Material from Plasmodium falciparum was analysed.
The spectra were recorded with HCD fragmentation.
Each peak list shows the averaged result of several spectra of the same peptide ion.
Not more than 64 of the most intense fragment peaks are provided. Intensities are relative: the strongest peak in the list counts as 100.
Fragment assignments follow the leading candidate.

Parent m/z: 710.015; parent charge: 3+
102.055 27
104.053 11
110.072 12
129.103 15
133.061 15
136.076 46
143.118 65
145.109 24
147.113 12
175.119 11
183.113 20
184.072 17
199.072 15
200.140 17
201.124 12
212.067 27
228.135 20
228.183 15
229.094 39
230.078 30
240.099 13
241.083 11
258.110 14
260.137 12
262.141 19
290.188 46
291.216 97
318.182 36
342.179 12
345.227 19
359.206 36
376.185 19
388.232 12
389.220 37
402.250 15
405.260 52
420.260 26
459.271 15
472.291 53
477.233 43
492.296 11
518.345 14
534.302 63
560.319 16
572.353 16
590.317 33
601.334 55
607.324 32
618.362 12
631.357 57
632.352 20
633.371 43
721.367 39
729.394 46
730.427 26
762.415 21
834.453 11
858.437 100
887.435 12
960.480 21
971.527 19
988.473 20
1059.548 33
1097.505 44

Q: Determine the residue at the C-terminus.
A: Lysine, written K.

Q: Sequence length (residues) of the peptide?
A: Peptide length = 15 residues.

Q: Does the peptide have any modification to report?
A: Yes, record an iTRAQ 4-plex tag on the N-terminus, phosphorylation on S9 and an iTRAQ 4-plex tag on K15.

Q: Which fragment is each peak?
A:
102.055: Imm-E
145.109: tag ion
260.137: b1
291.216: y1
359.206: b2
402.250: y2-18
420.260: y2
472.291: b3
534.302: y3
601.334: b4
633.371: y4
729.394: b5
762.415: y5
858.437: b6
960.480: y7-98
971.527: b7
1059.548: y8-98

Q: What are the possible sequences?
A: [iTRAQ4plex]-DVIEQEIVS[Phospho]EEVNEK[iTRAQ4plex]
Certainty: 0.99
Next best: -